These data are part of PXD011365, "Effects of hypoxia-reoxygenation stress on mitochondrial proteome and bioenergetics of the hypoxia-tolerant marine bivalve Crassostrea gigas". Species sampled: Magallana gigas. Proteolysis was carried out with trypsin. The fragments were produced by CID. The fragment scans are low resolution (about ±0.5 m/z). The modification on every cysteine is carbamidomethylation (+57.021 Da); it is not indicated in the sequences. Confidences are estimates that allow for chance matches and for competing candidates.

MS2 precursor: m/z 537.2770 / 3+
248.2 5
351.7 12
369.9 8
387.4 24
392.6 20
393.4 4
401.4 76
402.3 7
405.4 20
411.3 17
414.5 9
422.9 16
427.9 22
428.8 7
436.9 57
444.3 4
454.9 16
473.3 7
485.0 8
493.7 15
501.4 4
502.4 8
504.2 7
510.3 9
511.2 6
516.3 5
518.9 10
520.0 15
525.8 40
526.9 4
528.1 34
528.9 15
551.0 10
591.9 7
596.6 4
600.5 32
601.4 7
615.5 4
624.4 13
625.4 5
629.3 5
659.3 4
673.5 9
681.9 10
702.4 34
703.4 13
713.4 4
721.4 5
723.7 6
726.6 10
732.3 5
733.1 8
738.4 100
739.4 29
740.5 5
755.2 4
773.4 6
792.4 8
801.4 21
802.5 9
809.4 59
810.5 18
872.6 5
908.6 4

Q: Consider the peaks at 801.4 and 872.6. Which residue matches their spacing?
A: Here the gap is 71.2, a match for alanine (A) with its residue mass of 71.0.

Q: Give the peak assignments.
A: 738.4 (y6+), 401.4 (b8++), 809.4 (y7+), 436.9 (b9++), 702.4 (b7+), 600.5 (b12++), 739.4 (y6+ isotope), 427.9 (b9-H2O++), 801.4 (b8+), 405.4 (y7++), 810.5 (y7+ isotope), 411.3 (y3+), 454.9 (y8++), 493.7 (b10++), 703.4 (b7+ isotope), 624.4 (y5+), 351.7 (b7++), 726.6 (y13++), 551.0 (b11++), 681.9 (b13++), 802.5 (b8+ isotope), 510.3 (y4+), 792.4 (y7-NH3+), 721.4 (y6-NH3+), 732.3 (b14++), 625.4 (y5+ isotope), 872.6 (b9+), 248.2 (y2+), 908.6 (y8+)

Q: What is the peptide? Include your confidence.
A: TGSKDVNVANNVYTK
Match confidence: high
Alternative assignments: none close

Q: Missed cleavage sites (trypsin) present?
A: Yes, 1; the enzyme did not cut after K4.

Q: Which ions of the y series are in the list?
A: y2, y3, y4, y5, y6, y7, y8 and y13.

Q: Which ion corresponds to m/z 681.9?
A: Ion: b13++. m/z: 681.9. Corresponds to the first 13 residues (TGSKDVNVANNVY), charge 2+.